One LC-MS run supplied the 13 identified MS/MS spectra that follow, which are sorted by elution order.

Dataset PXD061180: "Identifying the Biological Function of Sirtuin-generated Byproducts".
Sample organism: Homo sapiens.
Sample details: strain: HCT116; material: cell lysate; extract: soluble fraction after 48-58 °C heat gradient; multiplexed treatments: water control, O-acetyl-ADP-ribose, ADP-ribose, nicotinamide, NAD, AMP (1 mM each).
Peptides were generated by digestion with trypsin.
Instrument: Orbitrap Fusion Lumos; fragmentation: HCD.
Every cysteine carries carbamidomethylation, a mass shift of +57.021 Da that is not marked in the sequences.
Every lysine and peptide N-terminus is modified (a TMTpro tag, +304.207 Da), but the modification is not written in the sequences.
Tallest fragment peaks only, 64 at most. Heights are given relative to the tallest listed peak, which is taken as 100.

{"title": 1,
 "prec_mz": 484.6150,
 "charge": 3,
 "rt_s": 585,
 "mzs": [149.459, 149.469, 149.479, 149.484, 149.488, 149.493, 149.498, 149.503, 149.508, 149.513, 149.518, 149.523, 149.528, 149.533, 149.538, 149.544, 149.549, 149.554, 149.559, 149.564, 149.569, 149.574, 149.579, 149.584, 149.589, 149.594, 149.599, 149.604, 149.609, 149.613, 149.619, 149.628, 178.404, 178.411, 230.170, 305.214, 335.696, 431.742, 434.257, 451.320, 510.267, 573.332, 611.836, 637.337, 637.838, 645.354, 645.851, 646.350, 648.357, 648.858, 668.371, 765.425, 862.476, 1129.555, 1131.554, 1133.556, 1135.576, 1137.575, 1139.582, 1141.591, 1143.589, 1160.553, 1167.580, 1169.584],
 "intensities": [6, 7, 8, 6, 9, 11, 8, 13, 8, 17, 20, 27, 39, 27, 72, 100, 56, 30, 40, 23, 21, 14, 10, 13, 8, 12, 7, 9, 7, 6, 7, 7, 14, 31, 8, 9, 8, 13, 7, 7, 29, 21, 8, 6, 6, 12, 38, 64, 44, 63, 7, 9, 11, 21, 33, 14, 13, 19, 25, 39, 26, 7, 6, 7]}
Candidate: ERPPGCK, probability 90%
Peak labels: {"305.214": "intact tag", "335.696": "b3-NH3++", "431.742": "y5++", "434.257": "b1", "451.320": "y1", "573.332": "b2-NH3", "668.371": "y3", "765.425": "y4", "862.476": "y5"}

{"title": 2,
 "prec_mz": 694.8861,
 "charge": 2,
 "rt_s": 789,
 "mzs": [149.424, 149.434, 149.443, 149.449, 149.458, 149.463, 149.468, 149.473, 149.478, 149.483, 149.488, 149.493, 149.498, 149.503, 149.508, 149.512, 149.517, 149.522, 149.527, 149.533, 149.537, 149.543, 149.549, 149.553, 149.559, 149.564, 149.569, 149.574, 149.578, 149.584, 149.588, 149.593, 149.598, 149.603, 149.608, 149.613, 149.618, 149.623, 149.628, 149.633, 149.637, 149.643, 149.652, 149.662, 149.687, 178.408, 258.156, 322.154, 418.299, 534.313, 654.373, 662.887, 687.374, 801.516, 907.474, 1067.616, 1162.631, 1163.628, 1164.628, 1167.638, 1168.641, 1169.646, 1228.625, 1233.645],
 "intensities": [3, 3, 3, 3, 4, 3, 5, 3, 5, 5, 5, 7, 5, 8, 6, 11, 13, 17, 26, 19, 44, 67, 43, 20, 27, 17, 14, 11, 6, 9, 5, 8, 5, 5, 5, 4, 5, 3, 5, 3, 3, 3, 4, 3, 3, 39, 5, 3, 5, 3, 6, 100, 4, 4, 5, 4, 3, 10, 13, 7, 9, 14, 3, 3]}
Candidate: LAQALHEM(ox)R, probability 90%
Protein match: Lamin-B1 (LMNB1, P20700)
Peak labels: {"258.156": "y2-CH4SO", "322.154": "y2", "418.299": "b1", "534.313": "b7++", "662.887": "p-CH4SO++", "801.516": "b5", "907.474": "y8-CH4SO", "1067.616": "b7"}

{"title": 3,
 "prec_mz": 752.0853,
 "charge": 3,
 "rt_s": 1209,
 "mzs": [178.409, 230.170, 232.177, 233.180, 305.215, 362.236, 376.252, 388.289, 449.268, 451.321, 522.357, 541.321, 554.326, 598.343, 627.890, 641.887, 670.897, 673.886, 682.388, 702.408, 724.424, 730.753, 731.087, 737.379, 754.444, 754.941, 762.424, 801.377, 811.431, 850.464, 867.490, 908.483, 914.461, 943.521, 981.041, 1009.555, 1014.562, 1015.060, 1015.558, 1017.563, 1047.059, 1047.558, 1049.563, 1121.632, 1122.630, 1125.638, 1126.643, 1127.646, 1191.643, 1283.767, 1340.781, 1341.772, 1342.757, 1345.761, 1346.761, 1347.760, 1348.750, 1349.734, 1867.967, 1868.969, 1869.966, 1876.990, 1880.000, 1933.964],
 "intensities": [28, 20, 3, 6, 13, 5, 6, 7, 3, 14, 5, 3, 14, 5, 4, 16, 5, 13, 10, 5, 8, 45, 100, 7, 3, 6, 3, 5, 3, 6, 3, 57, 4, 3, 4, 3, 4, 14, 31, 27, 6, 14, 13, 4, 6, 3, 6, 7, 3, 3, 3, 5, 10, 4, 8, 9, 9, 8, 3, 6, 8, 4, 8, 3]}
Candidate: GM(ox)YELKPECAK, probability 99%
Protein match: E3 ubiquitin-protein ligase UBR2 (UBR2, Q8IWV8)
Peak labels: {"305.215": "intact tag", "362.236": "b1", "451.321": "y1", "522.357": "y2", "670.897": "y6++", "673.886": "b6++", "682.388": "y3", "730.753": "p-CH4SO+++", "731.087": "p-CH4SO+++ M+1", "737.379": "b4-CH4SO", "801.377": "b4", "811.431": "y4", "850.464": "b5-CH4SO", "908.483": "y5", "914.461": "b5", "1340.781": "y6", "1346.761": "b6", "1347.760": "b6 M+1"}

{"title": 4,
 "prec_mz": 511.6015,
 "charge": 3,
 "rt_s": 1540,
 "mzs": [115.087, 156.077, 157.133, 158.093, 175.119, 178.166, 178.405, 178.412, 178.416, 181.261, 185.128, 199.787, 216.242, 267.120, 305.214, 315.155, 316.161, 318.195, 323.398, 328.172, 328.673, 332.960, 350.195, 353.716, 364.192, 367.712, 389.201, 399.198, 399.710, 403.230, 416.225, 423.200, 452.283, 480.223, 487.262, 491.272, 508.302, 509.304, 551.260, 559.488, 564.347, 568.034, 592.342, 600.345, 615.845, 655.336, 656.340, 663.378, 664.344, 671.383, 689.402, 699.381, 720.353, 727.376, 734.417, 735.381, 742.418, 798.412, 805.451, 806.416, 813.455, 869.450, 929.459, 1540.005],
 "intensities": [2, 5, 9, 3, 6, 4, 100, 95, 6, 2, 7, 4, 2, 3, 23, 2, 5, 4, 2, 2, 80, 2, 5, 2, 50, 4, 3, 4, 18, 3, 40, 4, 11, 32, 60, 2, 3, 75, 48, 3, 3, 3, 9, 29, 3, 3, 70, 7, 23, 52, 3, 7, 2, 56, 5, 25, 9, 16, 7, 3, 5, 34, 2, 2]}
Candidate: FGM(ox)AAALAGTM(ox)R, probability 99%
Protein match: Very long-chain specific acyl-CoA dehydrogenase, mitochondrial (ACADVL, P49748)
Peak labels: {"158.093": "y1-NH3", "175.119": "y1", "305.214": "intact tag", "416.225": "y4-CH4SO", "423.200": "y3", "452.283": "b1", "480.223": "y4", "487.262": "y5-CH4SO", "509.304": "b2", "551.260": "y5", "592.342": "b3-CH4SO", "600.345": "y6-CH4SO", "656.340": "b3", "663.378": "b4-CH4SO", "664.344": "y6", "671.383": "y7-CH4SO", "699.381": "a4", "727.376": "b4", "734.417": "b5-CH4SO", "735.381": "y7", "742.418": "y8-CH4SO", "798.412": "b5", "805.451": "b6-CH4SO", "806.416": "y8", "813.455": "y9-CH4SO", "869.450": "b6"}

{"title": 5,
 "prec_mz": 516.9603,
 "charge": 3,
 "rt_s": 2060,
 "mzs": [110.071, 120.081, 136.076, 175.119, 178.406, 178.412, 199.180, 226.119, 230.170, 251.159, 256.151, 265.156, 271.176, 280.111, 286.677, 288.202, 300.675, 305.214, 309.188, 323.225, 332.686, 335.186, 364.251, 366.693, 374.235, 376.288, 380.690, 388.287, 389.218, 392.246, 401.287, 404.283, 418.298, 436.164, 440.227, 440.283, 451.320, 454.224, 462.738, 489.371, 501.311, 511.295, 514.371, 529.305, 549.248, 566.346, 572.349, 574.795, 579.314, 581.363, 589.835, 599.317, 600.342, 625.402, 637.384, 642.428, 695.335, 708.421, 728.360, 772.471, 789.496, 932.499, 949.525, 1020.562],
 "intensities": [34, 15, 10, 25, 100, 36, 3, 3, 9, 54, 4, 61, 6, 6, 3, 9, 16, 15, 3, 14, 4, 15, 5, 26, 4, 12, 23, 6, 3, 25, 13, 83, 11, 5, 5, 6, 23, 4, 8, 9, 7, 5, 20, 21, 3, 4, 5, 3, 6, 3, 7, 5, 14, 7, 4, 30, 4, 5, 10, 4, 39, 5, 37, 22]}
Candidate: SHACFQIILR, probability 99%
Protein match: Kinesin-like protein KIF2C (KIF2C, Q99661)
Peak labels: {"110.071": "imm(H)", "120.081": "imm(F)", "175.119": "y1", "256.151": "b2-H2O++", "265.156": "b2++", "271.176": "y2-NH3", "288.202": "y2", "300.675": "b3++", "305.214": "intact tag", "364.251": "a1", "380.690": "b4++", "389.218": "internal FQI", "392.246": "b1", "401.287": "y3", "436.164": "internal CFQ", "454.224": "b5++", "501.311": "a2", "511.295": "b2-H2O", "514.371": "y4", "529.305": "b2", "549.248": "internal CFQI", "572.349": "a3", "574.795": "b7++", "579.314": "y9++", "600.342": "b3", "625.402": "y5-NH3", "642.428": "y5", "772.471": "y6-NH3", "789.496": "y6", "932.499": "y7-NH3", "949.525": "y7", "1020.562": "y8"}

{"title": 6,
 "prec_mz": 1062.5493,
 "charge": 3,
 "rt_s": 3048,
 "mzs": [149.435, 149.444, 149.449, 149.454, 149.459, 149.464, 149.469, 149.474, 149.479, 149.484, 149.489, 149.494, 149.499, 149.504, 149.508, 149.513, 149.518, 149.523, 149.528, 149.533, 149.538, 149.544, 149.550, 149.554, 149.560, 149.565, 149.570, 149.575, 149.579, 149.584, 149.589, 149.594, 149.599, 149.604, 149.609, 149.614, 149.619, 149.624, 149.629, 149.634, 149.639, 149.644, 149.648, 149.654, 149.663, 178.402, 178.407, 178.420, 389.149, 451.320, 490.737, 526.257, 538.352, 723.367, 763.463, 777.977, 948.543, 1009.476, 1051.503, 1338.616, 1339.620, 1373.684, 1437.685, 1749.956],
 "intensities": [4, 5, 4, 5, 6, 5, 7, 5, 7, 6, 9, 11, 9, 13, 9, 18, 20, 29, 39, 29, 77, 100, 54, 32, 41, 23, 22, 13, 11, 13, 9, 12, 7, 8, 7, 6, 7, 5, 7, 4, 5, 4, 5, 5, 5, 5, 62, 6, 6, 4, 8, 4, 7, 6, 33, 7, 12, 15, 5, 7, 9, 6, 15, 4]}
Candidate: AEAM(ox)QEASEAVPSGM(ox)LSVLGQPQSK, probability 90%
Protein match: Malonyl-CoA-acyl carrier protein transacylase, mitochondrial (MCAT, Q8IVS2)
Peak labels: {"451.320": "y1", "538.352": "y2", "723.367": "b4", "763.463": "y4", "948.543": "y6", "1051.503": "b7", "1338.616": "b10", "1339.620": "b10 M+1", "1373.684": "b11-CH4SO", "1437.685": "b11"}

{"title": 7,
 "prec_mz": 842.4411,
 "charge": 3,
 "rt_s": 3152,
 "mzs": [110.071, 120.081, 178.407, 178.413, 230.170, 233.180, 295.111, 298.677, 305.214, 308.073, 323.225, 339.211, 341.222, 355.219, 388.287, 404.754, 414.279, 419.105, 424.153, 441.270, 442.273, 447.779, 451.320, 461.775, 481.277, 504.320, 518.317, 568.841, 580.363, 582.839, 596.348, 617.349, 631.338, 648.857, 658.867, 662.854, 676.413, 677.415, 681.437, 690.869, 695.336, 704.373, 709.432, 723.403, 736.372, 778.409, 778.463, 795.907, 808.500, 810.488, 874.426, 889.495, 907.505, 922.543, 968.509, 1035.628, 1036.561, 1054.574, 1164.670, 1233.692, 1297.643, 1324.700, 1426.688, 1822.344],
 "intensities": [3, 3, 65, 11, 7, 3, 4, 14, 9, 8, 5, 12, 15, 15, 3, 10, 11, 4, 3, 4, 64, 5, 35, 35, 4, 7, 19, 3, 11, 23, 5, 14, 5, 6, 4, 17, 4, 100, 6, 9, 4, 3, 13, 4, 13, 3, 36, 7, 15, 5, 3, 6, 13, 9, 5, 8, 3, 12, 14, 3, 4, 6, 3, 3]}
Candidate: HPGIVNLECM(ox)FETPEK, probability 99%
Protein match: Serine/threonine-protein kinase D2 (PRKD2, Q9BZL6)
Peak labels: {"110.071": "imm(H)", "120.081": "imm(F)", "295.111": "internal M(ox)F", "298.677": "b3++", "305.214": "intact tag", "308.073": "internal CM(ox)", "339.211": "y3++", "355.219": "b4++", "404.754": "b5++", "414.279": "a1", "424.153": "internal M(ox)FE", "442.273": "b1", "451.320": "y1", "461.775": "b6++", "481.277": "internal PGIVN", "518.317": "b7++", "580.363": "y2", "582.839": "b8++", "596.348": "b3", "662.854": "b9++", "677.415": "y3", "681.437": "a4", "709.432": "b4", "736.372": "b10++", "778.463": "y4", "808.500": "b5", "874.426": "b12++", "889.495": "y5-H2O", "907.505": "y5", "922.543": "b6", "1035.628": "b7", "1036.561": "y6-H2O", "1054.574": "y6", "1164.670": "b8", "1297.643": "y8-CH4SO", "1324.700": "b9", "1426.688": "y9-CH4SO"}

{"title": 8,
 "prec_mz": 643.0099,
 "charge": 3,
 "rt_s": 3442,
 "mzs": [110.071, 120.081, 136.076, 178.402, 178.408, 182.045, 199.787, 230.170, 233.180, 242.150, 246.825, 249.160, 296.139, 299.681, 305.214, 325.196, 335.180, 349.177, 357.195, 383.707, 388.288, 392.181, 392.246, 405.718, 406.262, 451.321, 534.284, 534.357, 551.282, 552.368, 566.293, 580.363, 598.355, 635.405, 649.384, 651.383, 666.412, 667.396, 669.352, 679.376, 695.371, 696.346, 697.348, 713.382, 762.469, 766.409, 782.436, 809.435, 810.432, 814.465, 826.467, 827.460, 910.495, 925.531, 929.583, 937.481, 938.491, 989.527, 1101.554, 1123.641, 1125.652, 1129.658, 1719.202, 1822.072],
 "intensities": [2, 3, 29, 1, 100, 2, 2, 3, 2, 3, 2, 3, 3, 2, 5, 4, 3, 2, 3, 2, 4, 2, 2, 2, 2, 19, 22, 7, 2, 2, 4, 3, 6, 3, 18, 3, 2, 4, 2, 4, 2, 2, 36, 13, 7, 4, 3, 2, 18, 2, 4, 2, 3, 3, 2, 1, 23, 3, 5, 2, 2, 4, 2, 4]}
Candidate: NDYLQYLDM(ox)K, probability 99%
Protein match: Little elongation complex subunit 2 (ICE2, Q659A1)
Peak labels: {"136.076": "imm(Y)", "242.150": "internal LQ", "299.681": "y2++", "305.214": "intact tag", "325.196": "y3-CH4SO++", "357.195": "y3++", "392.181": "internal DYL", "451.321": "y1", "534.284": "b2", "534.357": "y2-CH4SO", "598.355": "y2", "649.384": "y3-CH4SO", "669.352": "a3", "695.371": "y3-H2O", "697.348": "b3", "713.382": "y3", "762.469": "y4-CH4SO", "782.436": "a4", "809.435": "y4-NH3", "810.432": "b4", "826.467": "y4", "910.495": "a5", "925.531": "y5-CH4SO", "938.491": "b5", "989.527": "y5", "1101.554": "b6"}

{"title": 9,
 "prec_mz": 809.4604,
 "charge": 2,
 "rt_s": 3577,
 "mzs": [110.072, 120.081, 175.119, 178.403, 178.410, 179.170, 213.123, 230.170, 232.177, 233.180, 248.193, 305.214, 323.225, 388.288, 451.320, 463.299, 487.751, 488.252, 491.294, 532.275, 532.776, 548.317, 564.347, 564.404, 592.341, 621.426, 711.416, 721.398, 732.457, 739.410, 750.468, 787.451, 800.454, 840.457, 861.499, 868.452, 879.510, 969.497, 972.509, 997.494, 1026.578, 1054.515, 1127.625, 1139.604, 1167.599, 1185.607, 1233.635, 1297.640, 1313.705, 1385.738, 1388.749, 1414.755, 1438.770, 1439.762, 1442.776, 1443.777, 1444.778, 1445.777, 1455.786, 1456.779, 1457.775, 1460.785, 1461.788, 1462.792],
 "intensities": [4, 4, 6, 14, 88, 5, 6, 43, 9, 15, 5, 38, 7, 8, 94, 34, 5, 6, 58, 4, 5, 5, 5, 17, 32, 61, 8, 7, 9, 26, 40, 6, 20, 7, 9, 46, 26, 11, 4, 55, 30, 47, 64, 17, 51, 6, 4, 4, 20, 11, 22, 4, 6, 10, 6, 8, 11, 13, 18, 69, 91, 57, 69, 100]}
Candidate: WTFEEGIK, probability 99%
Protein match: Pre-mRNA-processing factor 39 (PRPF39, Q86UA1)
Peak labels: {"120.081": "imm(F)", "305.214": "intact tag", "451.320": "y1", "463.299": "a1", "491.294": "b1", "564.347": "a2", "564.404": "y2", "592.341": "b2", "621.426": "y3", "711.416": "a3", "721.398": "b3-H2O", "732.457": "y4-H2O", "739.410": "b3", "750.468": "y4", "800.454": "p-H2O++", "840.457": "a4", "861.499": "y5-H2O", "868.452": "b4", "879.510": "y5", "969.497": "a5", "997.494": "b5", "1026.578": "y6", "1054.515": "b6", "1127.625": "y7", "1139.604": "a7", "1167.599": "b7"}

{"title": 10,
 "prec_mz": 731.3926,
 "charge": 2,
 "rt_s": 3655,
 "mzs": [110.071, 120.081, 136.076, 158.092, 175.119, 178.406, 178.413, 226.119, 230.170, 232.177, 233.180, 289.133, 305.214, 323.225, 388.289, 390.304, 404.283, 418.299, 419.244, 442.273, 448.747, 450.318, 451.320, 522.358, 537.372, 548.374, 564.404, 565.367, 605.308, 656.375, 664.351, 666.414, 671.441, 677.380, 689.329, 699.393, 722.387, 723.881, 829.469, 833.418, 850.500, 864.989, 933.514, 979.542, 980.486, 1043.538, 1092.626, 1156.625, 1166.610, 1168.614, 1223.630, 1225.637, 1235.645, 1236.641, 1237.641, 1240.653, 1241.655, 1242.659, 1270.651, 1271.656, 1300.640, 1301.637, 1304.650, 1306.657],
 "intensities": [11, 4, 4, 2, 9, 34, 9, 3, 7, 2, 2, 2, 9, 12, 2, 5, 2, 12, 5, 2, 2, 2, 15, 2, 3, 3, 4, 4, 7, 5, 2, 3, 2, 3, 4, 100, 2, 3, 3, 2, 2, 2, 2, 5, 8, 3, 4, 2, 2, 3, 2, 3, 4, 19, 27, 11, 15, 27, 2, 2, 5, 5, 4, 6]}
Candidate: LFTTM(ox)ELMR, probability 90%
Protein match: 26S proteasome non-ATPase regulatory subunit 12 (PSMD12, O00232)
Peak labels: {"120.081": "imm(F)", "158.092": "y1-NH3", "175.119": "y1", "289.133": "y2-NH3", "305.214": "intact tag", "390.304": "a1", "418.299": "b1", "419.244": "y3", "537.372": "a2", "565.367": "b2", "666.414": "b3", "699.393": "p-CH4SO++", "722.387": "p-H2O++", "833.418": "y7-CH4SO", "850.500": "b5-CH4SO", "979.542": "b6-CH4SO", "980.486": "y8-CH4SO", "1043.538": "b6", "1092.626": "b7-CH4SO", "1156.625": "b7"}

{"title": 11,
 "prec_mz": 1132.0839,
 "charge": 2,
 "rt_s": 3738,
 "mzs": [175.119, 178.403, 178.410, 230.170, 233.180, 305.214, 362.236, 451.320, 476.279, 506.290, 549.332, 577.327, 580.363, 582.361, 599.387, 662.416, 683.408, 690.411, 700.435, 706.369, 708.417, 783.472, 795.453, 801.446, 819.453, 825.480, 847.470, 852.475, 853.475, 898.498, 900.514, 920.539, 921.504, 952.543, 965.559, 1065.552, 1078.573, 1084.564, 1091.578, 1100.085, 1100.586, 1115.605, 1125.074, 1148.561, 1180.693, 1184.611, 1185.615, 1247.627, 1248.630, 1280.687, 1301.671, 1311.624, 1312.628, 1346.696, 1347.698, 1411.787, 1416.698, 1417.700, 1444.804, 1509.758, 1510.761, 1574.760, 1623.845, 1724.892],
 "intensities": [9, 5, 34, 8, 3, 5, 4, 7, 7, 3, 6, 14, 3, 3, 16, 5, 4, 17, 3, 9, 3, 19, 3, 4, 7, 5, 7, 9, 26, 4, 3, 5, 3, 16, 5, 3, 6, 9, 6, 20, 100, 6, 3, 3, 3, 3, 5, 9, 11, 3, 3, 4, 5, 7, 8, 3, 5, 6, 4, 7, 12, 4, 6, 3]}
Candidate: GNTLYVYGEDM(ox)TPTLLR, probability 99%
Protein match: Negative elongation factor E (NELFE, P18615)
Peak labels: {"175.119": "y1", "305.214": "intact tag", "362.236": "b1", "476.279": "b2", "549.332": "a3", "577.327": "b3", "582.361": "y5-NH3", "599.387": "y5", "662.416": "a4", "683.408": "y6-NH3", "690.411": "b4", "700.435": "y6", "783.472": "y7-CH4SO", "825.480": "a5", "847.470": "y7", "853.475": "b5", "898.498": "y8-CH4SO", "952.543": "b6", "1084.564": "y10-CH4SO", "1100.085": "p-CH4SO++", "1115.605": "b7", "1148.561": "y10", "1247.627": "y11-CH4SO", "1248.630": "y11-CH4SO M+1", "1301.671": "b9", "1311.624": "y11", "1312.628": "y11 M+1", "1346.696": "y12-CH4SO", "1347.698": "y12-CH4SO M+1", "1416.698": "b10", "1417.700": "b10 M+1", "1509.758": "y13-CH4SO", "1510.761": "y13-CH4SO M+1"}

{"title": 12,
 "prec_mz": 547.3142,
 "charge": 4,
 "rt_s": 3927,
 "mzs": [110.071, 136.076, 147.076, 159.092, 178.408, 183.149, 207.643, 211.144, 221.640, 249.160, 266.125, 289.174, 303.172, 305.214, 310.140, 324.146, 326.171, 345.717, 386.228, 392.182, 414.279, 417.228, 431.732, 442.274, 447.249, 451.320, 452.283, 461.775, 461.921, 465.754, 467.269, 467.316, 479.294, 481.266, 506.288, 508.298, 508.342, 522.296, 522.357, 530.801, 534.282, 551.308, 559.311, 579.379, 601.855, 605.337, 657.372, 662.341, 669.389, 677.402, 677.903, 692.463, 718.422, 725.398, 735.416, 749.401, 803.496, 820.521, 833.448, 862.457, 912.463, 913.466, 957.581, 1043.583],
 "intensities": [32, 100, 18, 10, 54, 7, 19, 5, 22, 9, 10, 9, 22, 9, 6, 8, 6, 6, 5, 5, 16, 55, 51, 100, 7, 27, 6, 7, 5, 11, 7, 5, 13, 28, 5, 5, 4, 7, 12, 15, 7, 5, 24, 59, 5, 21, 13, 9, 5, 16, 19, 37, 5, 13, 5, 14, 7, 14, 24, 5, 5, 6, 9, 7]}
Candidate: HYLDPLWHQLGAK, probability 99%
Protein match: DNA repair endonuclease XPF (ERCC4, Q92889)
Peak labels: {"110.071": "imm(H)", "136.076": "imm(Y)", "159.092": "imm(W)", "183.149": "internal PL-CO", "211.144": "internal PL", "221.640": "b1++", "266.125": "internal HQ", "303.172": "b2++", "305.214": "intact tag", "324.146": "internal WH", "326.171": "internal LDP", "392.182": "internal YLD", "414.279": "a1", "417.228": "b4++", "442.274": "b1", "451.320": "y1", "465.754": "b5++", "479.294": "y6++", "522.296": "b6++", "522.357": "y2", "534.282": "internal PLWH", "579.379": "y3", "605.337": "b2", "662.341": "internal PLWHQ", "677.402": "y9++", "677.903": "y9++ M+1", "692.463": "y4", "718.422": "b3", "803.496": "y5-NH3", "820.521": "y5", "833.448": "b4", "957.581": "y6", "1043.583": "b6"}

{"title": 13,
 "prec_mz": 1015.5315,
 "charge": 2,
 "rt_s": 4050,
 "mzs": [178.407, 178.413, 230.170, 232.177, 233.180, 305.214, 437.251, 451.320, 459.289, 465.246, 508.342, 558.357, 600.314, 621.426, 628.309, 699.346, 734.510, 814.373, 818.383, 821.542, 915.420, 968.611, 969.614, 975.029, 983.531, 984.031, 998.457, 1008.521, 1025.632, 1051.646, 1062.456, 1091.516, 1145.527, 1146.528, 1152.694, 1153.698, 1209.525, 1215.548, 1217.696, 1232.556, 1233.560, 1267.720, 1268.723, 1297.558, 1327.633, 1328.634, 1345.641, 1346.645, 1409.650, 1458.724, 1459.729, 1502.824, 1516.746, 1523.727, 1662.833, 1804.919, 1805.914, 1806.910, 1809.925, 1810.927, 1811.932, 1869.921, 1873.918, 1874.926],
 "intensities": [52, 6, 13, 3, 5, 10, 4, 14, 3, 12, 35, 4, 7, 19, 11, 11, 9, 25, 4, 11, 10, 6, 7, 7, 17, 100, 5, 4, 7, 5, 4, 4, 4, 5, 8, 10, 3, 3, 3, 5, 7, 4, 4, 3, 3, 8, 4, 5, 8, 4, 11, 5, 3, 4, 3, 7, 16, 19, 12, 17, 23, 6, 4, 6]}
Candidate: CYADTM(ox)FSLLGK, probability 99%
Protein match: Thiopurine S-methyltransferase (TPMT, P51580)
Peak labels: {"305.214": "intact tag", "437.251": "a1", "451.320": "y1", "465.246": "b1", "508.342": "y2", "600.314": "a2", "621.426": "y3", "628.309": "b2", "699.346": "b3", "734.510": "y4", "814.373": "b4", "821.542": "y5", "915.420": "b5", "968.611": "y6", "969.614": "y6 M+1", "983.531": "p-CH4SO++", "998.457": "b6-CH4SO", "1051.646": "y7-CH4SO", "1062.456": "b6", "1145.527": "b7-CH4SO", "1146.528": "b7-CH4SO M+1", "1152.694": "y8-CH4SO", "1153.698": "y8-CH4SO M+1", "1209.525": "b7", "1232.556": "b8-CH4SO", "1233.560": "b8-CH4SO M+1", "1267.720": "y9-CH4SO", "1268.723": "y9-CH4SO M+1", "1345.641": "b9-CH4SO", "1346.645": "b9-CH4SO M+1", "1409.650": "b9", "1458.724": "b10-CH4SO"}